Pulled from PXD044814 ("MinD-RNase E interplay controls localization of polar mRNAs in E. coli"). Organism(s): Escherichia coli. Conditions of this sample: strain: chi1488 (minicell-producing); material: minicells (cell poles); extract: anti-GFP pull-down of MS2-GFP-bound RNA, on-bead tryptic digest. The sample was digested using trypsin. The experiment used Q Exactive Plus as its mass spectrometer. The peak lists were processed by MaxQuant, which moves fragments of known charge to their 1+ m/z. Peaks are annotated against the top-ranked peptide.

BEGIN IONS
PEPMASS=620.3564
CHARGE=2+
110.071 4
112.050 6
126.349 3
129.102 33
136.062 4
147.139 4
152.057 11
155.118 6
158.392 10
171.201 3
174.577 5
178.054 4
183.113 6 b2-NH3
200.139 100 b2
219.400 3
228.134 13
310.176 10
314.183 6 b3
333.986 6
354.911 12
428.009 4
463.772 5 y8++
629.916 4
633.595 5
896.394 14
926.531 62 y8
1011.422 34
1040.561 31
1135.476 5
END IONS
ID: AKNPDIEIIAR
Confidence: 60%
Neutral mass: 1238.698 Da